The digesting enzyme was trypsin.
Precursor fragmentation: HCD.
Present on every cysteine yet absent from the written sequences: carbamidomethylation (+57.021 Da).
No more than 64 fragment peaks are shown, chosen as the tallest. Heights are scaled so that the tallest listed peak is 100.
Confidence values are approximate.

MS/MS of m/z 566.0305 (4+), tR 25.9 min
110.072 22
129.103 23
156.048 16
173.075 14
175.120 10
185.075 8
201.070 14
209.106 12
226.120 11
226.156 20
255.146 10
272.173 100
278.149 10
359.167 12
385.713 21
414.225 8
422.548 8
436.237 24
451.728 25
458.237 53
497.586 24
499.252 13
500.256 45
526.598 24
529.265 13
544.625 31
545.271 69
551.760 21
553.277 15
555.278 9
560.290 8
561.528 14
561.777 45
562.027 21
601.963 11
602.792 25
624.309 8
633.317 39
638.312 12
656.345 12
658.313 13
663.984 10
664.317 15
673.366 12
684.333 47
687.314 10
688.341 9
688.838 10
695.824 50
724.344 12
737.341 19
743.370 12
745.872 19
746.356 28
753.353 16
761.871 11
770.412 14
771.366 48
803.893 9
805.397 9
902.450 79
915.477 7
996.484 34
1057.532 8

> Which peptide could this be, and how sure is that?
SRDVPESPQHAADTPKSGEPR (0.99)

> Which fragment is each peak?
immonium H at 110.072, y1 at 175.120, HA internal at 209.106, PQ internal at 226.120, PK internal at 226.156, y2-NH3 at 255.146, y2 at 272.173, b5++ at 278.149, b3 at 359.167, y7++ at 385.713, y12+++ at 422.548, y8++ at 436.237, b4 at 458.237, y14+++ at 497.586, PKSGE internal at 499.252, y15+++ at 526.598, y10++ at 529.265, y5 at 545.271, prec-H2O++++ at 561.528, prec-NH3++++ at 561.777, prec-NH3++++ 13C at 562.027, b17+++ at 601.963, b11++ at 602.792, y12-H2O++ at 624.309, y12++ at 633.317, b12++ at 638.312, y6-NH3 at 656.345, b19+++ at 663.984, b19+++ 13C at 664.317, y6 at 673.366, b6 at 684.333, b13-NH3++ at 687.314, y13-H2O++ at 688.341, y13-NH3++ at 688.838, b13++ at 695.824, b14-H2O++ at 737.341, a7 at 743.370, y14++ at 745.872, b14++ at 746.356, b7-H2O at 753.353, y7 at 770.412, b7 at 771.366, b9 at 996.484, y10 at 1057.532

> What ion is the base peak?
Peak at m/z 272.173, assigned y2: the last 2 residues (PR), charge 1+.

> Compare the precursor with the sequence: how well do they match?
The mass error is +4.3 ppm, as the calculated m/z is 566.0281.

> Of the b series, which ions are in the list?
b3, b4, b5, b6, b7, b9, b11, b12, b13, b14, b17 and b19.

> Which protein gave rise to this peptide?
Probable splicing factor YJU2B (YJU2B, P13994), residues 300 to 320.